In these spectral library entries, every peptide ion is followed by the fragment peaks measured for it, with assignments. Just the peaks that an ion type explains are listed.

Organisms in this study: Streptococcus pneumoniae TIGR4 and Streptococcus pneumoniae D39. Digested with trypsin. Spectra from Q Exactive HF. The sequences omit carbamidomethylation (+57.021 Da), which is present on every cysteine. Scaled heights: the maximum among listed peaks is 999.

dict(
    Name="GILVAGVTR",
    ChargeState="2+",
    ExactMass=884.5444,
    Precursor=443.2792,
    x=np.array([72.082, 86.097, 143.117, 171.113, 185.165, 213.161, 259.139, 284.198, 432.258, 503.297, 602.361, 715.443]),
    rel_int=np.array([255, 999, 768, 437, 443, 173, 188, 265, 513, 609, 340, 192]),
    assignment=["Imm-V", "Imm-L/I", "a2", "b2", "internal-LV-CO", "internal-LV", "y2-NH3", "b3", "y4", "y5", "y6", "y7"]
)
Assignment confidence: 99%

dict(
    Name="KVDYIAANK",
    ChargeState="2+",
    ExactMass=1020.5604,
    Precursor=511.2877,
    x=np.array([72.081, 84.081, 86.097, 87.056, 101.107, 129.102, 136.075, 147.113, 200.176, 210.161, 211.143, 228.173, 243.145, 244.130, 261.156, 325.186, 326.172, 332.193, 343.195, 348.194, 378.163, 386.197, 392.180, 403.231, 463.221, 478.268, 489.232, 502.770, 506.265, 516.317, 591.354, 619.345, 679.373, 690.379, 761.418, 794.402, 893.475]),
    rel_int=np.array([19, 832, 76, 36, 79, 999, 57, 138, 49, 36, 31, 30, 19, 78, 180, 23, 36, 118, 35, 38, 67, 24, 109, 172, 101, 26, 29, 28, 34, 55, 25, 42, 46, 23, 19, 87, 40]),
    assignment=["Imm-V", "Imm-K-NH3", "Imm-L/I", "Imm-N", "a1", "y1-H2O", "Imm-Y", "y1", "a2", "b2-H2O", "b2-NH3", "b2", "y2-H2O", "y2-NH3", "y2", "b3-H2O", "b3-NH3", "y3", "b3", "internal-YIA", "internal-VDY", "y4-NH3", "internal-DYI", "y4", "internal-DYIA", "a4", "b4-NH3", "parent-NH3 2+", "b4", "y5", "a5", "b5", "y6", "b6", "b7", "y7", "y8"]
)
Assignment confidence: 99%

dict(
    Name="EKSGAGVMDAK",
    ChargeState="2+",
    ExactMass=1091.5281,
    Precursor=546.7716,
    x=np.array([84.081, 129.102, 147.113, 200.141, 218.150, 240.135, 247.075, 258.144, 273.120, 327.168, 333.177, 344.192, 345.176, 464.218, 482.250, 537.763, 620.308, 748.364, 835.400]),
    rel_int=np.array([200, 999, 129, 43, 349, 379, 24, 57, 50, 63, 119, 61, 46, 139, 23, 32, 104, 48, 140]),
    assignment=["Imm-K-NH3", "y1-H2O", "y1", "y2-H2O", "y2", "b2-H2O", "internal-MD", "b2", "internal-SGAG", "b3-H2O", "y3", "internal-KSGA", "b3", "y4", "y10 2+", "parent-H2O 2+", "y6", "y8", "y9"]
)
Assignment confidence: 99%

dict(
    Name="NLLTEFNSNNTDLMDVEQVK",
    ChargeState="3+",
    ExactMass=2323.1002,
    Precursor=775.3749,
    x=np.array([197.127, 200.139, 215.140, 228.134, 231.099, 246.181, 258.106, 341.217, 356.226, 374.236, 472.203, 475.182, 485.271, 503.282, 602.350, 717.378, 848.424, 961.508]),
    rel_int=np.array([75, 999, 84, 335, 80, 68, 78, 389, 130, 100, 93, 103, 73, 205, 284, 386, 322, 170]),
    assignment=["internal-LT-H2O", "a2", "internal-LT", "b2", "internal-TE", "y2", "internal-EQ", "b3", "y3-H2O", "y3", "internal-DVEQ", "internal-DLMD", "y4-H2O", "y4", "y5", "y6", "y7", "y8"]
)
Assignment confidence: 99%

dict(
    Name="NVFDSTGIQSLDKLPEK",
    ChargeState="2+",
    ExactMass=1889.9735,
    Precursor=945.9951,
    x=np.array([147.113, 186.123, 214.117, 361.181, 373.208, 486.293, 614.377, 729.414, 842.487, 929.523, 1227.669]),
    rel_int=np.array([145, 976, 568, 140, 999, 198, 200, 151, 125, 214, 165]),
    assignment=["y1", "a2", "b2", "b3", "y3", "y4", "y5", "y6", "y7", "y8", "y11"]
)
Assignment confidence: 99%